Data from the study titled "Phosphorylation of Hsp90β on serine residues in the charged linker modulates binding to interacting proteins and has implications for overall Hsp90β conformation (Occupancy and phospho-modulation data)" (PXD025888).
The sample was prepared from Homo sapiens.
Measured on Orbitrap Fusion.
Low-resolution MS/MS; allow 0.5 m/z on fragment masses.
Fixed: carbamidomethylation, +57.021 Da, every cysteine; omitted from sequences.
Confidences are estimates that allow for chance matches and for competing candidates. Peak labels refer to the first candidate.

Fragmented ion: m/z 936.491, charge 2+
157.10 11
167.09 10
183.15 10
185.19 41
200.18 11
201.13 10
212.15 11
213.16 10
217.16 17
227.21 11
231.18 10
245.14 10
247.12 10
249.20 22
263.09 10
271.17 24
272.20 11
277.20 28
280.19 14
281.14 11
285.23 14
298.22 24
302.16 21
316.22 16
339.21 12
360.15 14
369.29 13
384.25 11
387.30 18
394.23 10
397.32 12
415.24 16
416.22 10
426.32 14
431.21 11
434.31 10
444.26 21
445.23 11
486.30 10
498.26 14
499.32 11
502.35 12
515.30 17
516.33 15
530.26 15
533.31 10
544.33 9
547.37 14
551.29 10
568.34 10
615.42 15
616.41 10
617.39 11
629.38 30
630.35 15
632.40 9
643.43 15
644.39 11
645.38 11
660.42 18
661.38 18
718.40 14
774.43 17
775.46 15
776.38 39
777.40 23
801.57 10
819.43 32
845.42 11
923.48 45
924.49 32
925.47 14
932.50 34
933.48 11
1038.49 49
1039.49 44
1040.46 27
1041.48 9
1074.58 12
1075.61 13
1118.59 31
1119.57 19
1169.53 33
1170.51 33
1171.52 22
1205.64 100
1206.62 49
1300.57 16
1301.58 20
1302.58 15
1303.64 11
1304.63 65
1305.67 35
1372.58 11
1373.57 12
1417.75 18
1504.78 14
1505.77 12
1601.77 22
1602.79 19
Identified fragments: 185.19 (y1), 298.22 (y2), 486.30 (y4), 617.39 (y5), 718.40 (y6), 819.43 (y7), 932.50 (y8), 1118.59 (y9), 1205.64 (y10), 1304.63 (y11), 1417.75 (y12), 1504.78 (y13), 1601.77 (y14), 801.57 (y14++), 157.10 (b2), 271.17 (b3), 568.34 (b6), 167.09 (y1-H2O), 280.19 (y2-H2O), 551.29 (b6-NH3), 923.48 (b9-NH3), 924.49 (b9-NH3 iso1), 933.48 (y8 iso1), 1119.57 (y9 iso1), 1206.62 (y10 iso1), 1305.67 (y11 iso1), 1505.77 (y13 iso1), 1602.79 (y14 iso1)
First choice: GVNPSLVSWLTTMMGLR[Label:13C(6)15N(4)] - high, 99%
Elemental formula: C76[13C]6H136N18[15N]4O23S2; Intensity explained: 39%; Bonds covered: 14 of 16; Protein match: Large proline-rich protein BAG6 (BAG6, P46379); Order not fixed by the main ion series: G1-V2, M14-G15